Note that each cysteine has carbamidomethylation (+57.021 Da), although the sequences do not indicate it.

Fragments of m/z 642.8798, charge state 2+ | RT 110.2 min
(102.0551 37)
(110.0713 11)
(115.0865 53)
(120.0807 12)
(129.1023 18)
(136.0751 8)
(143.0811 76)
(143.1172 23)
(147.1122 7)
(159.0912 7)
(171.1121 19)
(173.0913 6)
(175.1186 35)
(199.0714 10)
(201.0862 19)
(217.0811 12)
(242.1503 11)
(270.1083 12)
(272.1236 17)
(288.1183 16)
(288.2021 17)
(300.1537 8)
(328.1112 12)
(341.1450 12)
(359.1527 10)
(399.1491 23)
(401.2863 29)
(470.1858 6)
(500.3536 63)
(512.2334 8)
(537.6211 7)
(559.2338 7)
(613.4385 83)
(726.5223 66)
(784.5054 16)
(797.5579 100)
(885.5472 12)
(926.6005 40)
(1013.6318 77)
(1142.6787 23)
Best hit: AAESEALIVLLR, confident
PTMs: none; Elemental formula: C57H101N15O18; Precursor error: +0.1 ppm; Intensity explained: 80%; Cleavages seen: 10 of 11; Protein: Enoyl-CoA hydratase (BATR1942_02560, A0ABM5LUZ2); Position in protein: 41-52; Species: Bacillus atrophaeus; Neutral mass: 1283.745 Da; Order not shown by the fragments: none
Peaks accounted for: [(102.0551, "E immonium"), (115.0865, "a2"), (143.0811, "b2"), (173.0913, "int(AE-CO)"), (175.1186, "y1"), (199.0714, "int(ES-H2O)"), (201.0862, "int(AE)"), (217.0811, "int(ES)"), (270.1083, "int(AES-H2O)"), (272.1236, "b3"), (288.1183, "int(AES)"), (288.2021, "y2"), (341.1450, "b4-H2O"), (359.1527, "b4"), (401.2863, "y3"), (470.1858, "b5-H2O"), (500.3536, "y4"), (559.2338, "b6"), (613.4385, "y5"), (726.5223, "y6"), (797.5579, "y7"), (926.6005, "y8"), (1013.6318, "y9"), (1142.6787, "y10")]

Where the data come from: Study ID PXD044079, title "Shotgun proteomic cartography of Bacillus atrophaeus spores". Source species: Bacillus atrophaeus ATCC 9372. Recorded for this sample: strain: ATCC 9372; material: spores; extract: SDS-PAGE single band, trypsin digest. Digestion: trypsin. Run on Q Exactive HF.